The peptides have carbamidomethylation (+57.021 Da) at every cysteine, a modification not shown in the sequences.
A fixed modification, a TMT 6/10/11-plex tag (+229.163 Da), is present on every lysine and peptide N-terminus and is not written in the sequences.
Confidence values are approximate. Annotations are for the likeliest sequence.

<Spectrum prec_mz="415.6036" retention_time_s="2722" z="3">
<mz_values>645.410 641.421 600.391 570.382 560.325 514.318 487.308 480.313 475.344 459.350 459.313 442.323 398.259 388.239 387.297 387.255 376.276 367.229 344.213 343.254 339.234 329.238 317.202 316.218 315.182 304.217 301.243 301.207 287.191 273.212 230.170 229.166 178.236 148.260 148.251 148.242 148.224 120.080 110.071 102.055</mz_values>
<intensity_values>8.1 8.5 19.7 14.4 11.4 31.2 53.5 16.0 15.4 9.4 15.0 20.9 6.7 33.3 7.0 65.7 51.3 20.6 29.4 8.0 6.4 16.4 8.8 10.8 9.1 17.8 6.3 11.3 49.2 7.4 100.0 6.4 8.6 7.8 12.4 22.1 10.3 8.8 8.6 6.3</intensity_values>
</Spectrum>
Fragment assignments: y1 +K (376.276) | y2 +V (475.344) | b1 +V (329.238) | b2 +L (442.323) | b3 +Q (570.382) | b4 +A (641.421) | a1 (301.243) | imm. E (102.055) | tag ion (230.170)
Best hit: VLQAEVK, probability 0.99
Modified residues: only the fixed ones | Calculated mass: 1243.7906 Da | Explained intensity: 31% | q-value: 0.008

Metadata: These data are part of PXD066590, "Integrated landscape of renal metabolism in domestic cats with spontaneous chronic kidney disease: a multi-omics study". The sample derives from Felis catus. Recorded for this sample: material: kidney medulla. The digestion used trypsin. Spectra from Orbitrap Fusion Lumos.